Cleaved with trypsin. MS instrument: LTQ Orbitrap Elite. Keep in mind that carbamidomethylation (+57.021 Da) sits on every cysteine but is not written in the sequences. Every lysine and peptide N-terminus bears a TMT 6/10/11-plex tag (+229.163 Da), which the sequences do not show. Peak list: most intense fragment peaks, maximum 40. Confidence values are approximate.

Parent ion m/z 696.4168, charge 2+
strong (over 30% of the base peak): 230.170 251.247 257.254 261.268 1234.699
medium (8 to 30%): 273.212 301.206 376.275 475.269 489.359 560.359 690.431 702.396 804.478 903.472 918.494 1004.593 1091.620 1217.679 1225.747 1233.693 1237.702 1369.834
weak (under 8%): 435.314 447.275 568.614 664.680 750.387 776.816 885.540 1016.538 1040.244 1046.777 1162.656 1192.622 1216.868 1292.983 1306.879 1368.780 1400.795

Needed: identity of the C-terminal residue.
Lysine, K.

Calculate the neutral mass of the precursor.
Mass (neutral) 1390.819 Da, computed as (m/z − 1.00728) × 2.

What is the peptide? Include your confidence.
1) ASSINSNLK (99%)

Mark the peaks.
[(230.170, "intact tag"), (903.472, "b7"), (804.478, "y5"), (376.275, "y1"), (475.269, "b3"), (301.206, "b1"), (1091.620, "y8"), (690.431, "y4"), (702.396, "b5"), (273.212, "a1"), (489.359, "y2"), (1004.593, "y7"), (447.275, "a3")]

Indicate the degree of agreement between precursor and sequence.
Calculation gives m/z 696.4166, hence an error of +0.3 ppm.

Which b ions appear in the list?
b1, b3, b5 and b7.

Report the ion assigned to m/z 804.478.
The ion observed at m/z 804.478 is y5. It represents the last 5 residues (NSNLK), charge 1+.

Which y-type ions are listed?
y1, y2, y4, y5, y7 and y8.